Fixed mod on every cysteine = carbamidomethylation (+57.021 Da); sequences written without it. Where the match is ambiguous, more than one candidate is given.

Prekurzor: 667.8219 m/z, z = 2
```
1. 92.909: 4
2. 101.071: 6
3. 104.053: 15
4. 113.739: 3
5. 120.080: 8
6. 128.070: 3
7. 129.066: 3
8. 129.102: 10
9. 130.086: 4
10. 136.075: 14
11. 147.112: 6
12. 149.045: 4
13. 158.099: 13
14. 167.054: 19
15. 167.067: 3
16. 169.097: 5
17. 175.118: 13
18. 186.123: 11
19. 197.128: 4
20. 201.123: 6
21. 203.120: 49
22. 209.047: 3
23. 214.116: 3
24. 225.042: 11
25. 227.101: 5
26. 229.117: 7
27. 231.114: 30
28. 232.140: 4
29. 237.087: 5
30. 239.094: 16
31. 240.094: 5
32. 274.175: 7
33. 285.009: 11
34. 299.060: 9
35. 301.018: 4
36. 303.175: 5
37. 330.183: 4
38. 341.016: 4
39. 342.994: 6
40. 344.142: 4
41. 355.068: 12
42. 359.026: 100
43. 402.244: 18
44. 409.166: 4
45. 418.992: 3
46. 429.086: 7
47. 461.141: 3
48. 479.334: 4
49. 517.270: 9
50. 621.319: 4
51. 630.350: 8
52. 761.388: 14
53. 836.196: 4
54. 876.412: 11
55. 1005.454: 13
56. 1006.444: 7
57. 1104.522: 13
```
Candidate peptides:
1. MVVEDMLDVAGR (confidence 99%)
Mods: none; Elemental formula: C55H95N15O19S2; Calculated mass: 1333.6370 Da; Precursor error: -5.8 ppm; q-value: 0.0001; Neutral mass: 1333.629 Da; Order not shown by the fragments: M1-V2
Annotation: [(175.118, "y1"), (232.140, "y2"), (303.175, "y3"), (402.244, "y4"), (517.270, "y5"), (630.350, "y6"), (761.388, "y7"), (876.412, "y8"), (1005.454, "y9"), (1104.522, "y10"), (231.114, "b2"), (330.183, "b3"), (203.120, "a2"), (344.142, "internal VED"), (104.053, "immonium M")]

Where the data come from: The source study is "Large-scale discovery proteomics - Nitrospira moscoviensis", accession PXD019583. In terms of species, the sample is from Nitrospira moscoviensis. Sample conditions: run type: fraction series; strain: M-1; genome: NZ_CP011801.1; material: cells; medium: NOB mineral salts medium with nitrite; setting: membrane bioreactor, steady state; extract: soluble protein fraction, high pH reversed-phase fractionated; fraction: high pH fraction 4. Digest: trypsin. These spectra were measured on Q Exactive.